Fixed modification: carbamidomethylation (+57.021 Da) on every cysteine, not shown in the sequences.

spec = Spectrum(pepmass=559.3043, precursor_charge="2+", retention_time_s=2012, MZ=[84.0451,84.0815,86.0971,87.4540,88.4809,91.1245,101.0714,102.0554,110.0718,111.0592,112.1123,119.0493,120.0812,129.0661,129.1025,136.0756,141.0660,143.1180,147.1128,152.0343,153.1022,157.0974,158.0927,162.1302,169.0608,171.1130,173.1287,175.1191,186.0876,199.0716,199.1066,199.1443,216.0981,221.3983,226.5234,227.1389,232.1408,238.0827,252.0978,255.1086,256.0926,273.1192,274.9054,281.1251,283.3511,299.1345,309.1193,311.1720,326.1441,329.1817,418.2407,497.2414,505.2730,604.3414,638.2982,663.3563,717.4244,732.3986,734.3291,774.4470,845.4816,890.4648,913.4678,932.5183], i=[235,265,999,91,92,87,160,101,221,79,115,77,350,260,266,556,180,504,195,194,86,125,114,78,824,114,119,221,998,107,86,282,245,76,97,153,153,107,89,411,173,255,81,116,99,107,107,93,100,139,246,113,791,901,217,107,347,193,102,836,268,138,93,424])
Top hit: GQSAGLVSSVGR
Confidence: 0.99
Not ruled out: none in contention
Modifications: none
Chemical formula: C45H80N16O17
Intensity explained: 65%
Bonds covered: 9 of 11
Source protein: Inter-alpha-trypsin inhibitor heavy chain 3b, tandem duplicate 1 (LOC127372346, A0A8P4KPX1)
Protein's organism: Dicentrarchus labrax
Observed mass: 1116.594 Da
Fragment ions:
84.0451 → imm(Q-NH3)
86.0971 → imm(L/I)
101.0714 → imm(Q)
129.0661 → internal-AG
129.1025 → internal-VG-CO
143.1180 → internal-GL-CO
157.0974 → internal-VG
158.0927 → a2
169.0608 → b2-NH3
171.1130 → internal-GL
175.1191 → y1
186.0876 → b2
216.0981 → internal-QS
232.1408 → y2
255.1086 → b3-H2O
256.0926 → b3-NH3
273.1192 → b3
326.1441 → b4-H2O
329.1817 → internal-SAGL
418.2407 → y4
505.2730 → y5
604.3414 → y6
717.4244 → y7
774.4470 → y8
845.4816 → y9
932.5183 → y10

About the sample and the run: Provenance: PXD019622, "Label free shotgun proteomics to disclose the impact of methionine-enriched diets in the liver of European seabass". This sample is of Dicentrarchus labrax origin. The sample: material: liver; time: 85 days of feeding. The sample was digested using trypsin. Instrument: Q Exactive.